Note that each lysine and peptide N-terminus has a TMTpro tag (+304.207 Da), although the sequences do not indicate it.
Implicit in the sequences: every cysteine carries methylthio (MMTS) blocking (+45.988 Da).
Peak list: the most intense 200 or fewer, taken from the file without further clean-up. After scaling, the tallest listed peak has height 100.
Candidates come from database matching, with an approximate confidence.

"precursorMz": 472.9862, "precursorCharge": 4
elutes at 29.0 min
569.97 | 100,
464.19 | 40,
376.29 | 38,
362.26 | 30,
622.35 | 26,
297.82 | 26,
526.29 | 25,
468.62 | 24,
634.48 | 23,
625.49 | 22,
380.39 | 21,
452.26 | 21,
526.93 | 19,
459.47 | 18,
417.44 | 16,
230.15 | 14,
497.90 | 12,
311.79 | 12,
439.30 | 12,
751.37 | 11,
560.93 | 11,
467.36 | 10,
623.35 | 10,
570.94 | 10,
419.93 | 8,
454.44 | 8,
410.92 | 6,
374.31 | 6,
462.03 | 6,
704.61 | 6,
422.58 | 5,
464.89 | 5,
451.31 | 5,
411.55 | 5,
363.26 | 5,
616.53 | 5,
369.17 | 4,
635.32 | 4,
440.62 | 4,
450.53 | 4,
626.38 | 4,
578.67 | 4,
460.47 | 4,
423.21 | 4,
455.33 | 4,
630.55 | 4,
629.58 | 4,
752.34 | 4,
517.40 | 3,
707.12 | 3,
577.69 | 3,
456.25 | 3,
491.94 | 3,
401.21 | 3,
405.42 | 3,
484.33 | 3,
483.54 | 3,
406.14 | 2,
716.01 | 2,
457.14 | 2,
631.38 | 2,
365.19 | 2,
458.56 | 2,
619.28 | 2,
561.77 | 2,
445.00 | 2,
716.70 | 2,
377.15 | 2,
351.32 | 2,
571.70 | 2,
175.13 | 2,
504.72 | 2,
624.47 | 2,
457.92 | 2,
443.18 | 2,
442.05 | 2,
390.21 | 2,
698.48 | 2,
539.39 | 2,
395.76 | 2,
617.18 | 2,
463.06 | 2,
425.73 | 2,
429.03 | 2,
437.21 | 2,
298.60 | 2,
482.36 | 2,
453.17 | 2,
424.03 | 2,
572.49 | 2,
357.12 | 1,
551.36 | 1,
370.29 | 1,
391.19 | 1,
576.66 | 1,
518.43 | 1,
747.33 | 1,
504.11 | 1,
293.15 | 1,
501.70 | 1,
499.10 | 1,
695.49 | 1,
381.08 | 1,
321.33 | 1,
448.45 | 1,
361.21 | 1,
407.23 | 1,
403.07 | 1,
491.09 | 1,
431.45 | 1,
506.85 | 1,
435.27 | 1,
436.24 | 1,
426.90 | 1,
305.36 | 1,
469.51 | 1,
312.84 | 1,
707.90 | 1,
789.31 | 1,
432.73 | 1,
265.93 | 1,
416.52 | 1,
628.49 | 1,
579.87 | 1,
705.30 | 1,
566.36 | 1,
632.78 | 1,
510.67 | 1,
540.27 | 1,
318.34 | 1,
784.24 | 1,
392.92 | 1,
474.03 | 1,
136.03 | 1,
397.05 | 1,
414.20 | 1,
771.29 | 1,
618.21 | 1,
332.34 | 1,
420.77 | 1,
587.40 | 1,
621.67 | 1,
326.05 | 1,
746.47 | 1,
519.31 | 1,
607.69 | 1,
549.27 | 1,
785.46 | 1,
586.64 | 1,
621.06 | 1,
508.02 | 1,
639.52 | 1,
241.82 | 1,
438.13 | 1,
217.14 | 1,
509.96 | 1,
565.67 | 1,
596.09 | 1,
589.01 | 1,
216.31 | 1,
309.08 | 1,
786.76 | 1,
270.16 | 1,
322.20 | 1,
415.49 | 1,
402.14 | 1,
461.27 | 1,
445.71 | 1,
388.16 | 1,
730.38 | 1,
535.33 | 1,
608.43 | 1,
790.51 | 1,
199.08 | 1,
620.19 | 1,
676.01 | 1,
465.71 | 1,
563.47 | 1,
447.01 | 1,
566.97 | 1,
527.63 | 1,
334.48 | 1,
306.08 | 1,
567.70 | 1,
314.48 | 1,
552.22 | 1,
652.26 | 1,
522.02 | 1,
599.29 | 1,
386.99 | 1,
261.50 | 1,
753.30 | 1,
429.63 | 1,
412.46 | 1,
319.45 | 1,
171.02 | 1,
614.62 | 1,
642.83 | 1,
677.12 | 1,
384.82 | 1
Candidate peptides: {"GPYESGSGHSSGLGHR": "firm"}
Modifications: only the fixed ones | Monoisotopic mass: 1887.9148 Da | Precursor error: +0.5 ppm | Matched intensity: 51% | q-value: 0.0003 | Protein's organism: Homo sapiens | Order not fixed by the main ion series: S7-L13, G14-R16
Fragment assignments: 369.17 y3, 497.90 y10^2+, 526.29 y11^2+, 569.97 y12^2+, 380.39 y12^3+, 634.48 y13^2+, 716.01 y14^2+, 362.26 b1, 230.15 b2^2+, 622.35 b3, 311.79 b3^2+, 751.37 b4, 376.29 b4^2+, 464.19 y4-H2O, 560.93 y12-H2O^2+, 625.49 y13-H2O^2+, 468.62 precursor-H2O^4+, 363.26 b1 M+1, 370.29 y3 M+1, 623.35 b3 M+1, 752.34 b4 M+1

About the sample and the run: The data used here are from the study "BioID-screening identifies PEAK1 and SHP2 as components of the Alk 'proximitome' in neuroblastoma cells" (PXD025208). The sample was taken from Homo sapiens. Experimental condition: strain: neuroblastoma cell line expressing inducible ALK-BirA*; material: cells; extract: streptavidin pull-down of biotinylated proteins. The proteins were cleaved with trypsin. Acquisition details: instrument Orbitrap Fusion Lumos, fragmentation CID. Fragment tolerance: 0.5 m/z.